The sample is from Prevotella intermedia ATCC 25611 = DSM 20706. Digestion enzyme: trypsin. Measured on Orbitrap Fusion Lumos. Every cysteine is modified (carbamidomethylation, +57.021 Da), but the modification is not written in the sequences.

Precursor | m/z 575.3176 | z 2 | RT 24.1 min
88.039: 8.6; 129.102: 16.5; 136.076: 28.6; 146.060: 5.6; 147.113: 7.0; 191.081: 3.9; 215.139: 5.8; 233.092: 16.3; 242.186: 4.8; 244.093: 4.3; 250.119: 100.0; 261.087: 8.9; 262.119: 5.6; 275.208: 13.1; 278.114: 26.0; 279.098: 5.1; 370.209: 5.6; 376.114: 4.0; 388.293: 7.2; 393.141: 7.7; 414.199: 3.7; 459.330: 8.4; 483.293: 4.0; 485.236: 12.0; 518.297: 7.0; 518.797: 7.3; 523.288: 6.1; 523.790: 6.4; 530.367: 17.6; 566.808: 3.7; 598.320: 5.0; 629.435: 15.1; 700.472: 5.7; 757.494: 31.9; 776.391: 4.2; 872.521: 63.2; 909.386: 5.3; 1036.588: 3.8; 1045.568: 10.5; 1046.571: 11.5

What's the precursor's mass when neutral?
1148.621 Da. Working: subtract the proton mass 1.00728 from the m/z, then multiply by 2.

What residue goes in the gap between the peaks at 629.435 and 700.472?
They sit 71.037 apart, and that matches alanine (A) (residue mass 71.037).

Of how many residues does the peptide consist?
11 residues in total.

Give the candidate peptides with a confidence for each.
NYDGAVAALKK (secure)

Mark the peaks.
147.113 y1, 275.208 y2, 388.293 y3, 459.330 y4, 530.367 y5, 629.435 y6, 700.472 y7, 757.494 y8, 872.521 y9, 518.297 y10^2+, 278.114 b2, 393.141 b3, 129.102 y1-H2O, 261.087 b2-NH3, 376.114 b3-NH3, 250.119 a2, 566.808 prec-NH3^2+, 242.186 int LK, 244.093 int DGA, 279.098 int YD, 88.039 immonium D, 136.076 immonium Y, 518.797 y10^2+ M+1

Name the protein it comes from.
TPR domain protein (CUB97_02315, A0A0S3UIL2), residues 306 to 316; it is shared, with other genes numbering 9.